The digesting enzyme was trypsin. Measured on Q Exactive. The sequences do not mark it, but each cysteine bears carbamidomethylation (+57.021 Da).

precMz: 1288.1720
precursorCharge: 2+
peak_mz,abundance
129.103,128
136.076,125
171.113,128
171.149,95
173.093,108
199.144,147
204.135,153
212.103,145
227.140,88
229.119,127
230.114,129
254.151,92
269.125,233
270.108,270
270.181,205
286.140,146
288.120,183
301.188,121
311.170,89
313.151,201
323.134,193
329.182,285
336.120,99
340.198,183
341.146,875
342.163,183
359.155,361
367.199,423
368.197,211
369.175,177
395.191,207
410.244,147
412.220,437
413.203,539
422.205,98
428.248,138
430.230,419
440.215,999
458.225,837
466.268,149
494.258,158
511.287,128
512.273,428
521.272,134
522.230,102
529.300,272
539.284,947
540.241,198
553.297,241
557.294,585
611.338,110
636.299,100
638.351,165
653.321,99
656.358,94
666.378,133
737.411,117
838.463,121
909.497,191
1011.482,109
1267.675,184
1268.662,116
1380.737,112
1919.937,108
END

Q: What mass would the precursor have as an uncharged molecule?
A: A neutral mass of 2574.329 Da follows from (m/z − 1.00728) × 2.

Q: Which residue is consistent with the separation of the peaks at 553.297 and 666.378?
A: The spacing of 113.081 matches leucine or isoleucine (L/I), whose residue mass is 113.084.

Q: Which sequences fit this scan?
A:
1. EGTAVVVPGNVGDIGGMIATALSVYGK, near certain

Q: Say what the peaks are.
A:
m/z 129.103: y1-H2O
m/z 136.076: imm Y
m/z 171.113: int AV
m/z 171.149: int VV-CO
m/z 173.093: int TA
m/z 199.144: int VV
m/z 204.135: y2
m/z 212.103: int GTA-H2O
m/z 229.119: int DI
m/z 230.114: int GTA
m/z 254.151: int VPG
m/z 269.125: int PGN
m/z 270.108: b3-H2O
m/z 270.181: int AVV
m/z 286.140: int GDI
m/z 288.120: b3
m/z 329.182: int GTAV
m/z 341.146: b4-H2O
m/z 359.155: b4
m/z 367.199: y3
m/z 430.230: a5
m/z 440.215: b5-H2O
m/z 458.225: b5
m/z 466.268: y4
m/z 529.300: a6
m/z 539.284: b6-H2O
m/z 540.241: int PGNVGD
m/z 553.297: y5
m/z 557.294: b6
m/z 638.351: b7-H2O
m/z 656.358: b7
m/z 666.378: y6
m/z 737.411: y7
m/z 838.463: y8
m/z 909.497: y9
m/z 1267.675: y13
m/z 1380.737: y14

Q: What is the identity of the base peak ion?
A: The m/z 440.215 peak is b5-H2O, meaning the first 5 residues (EGTAV), charge 1+ after loss of water.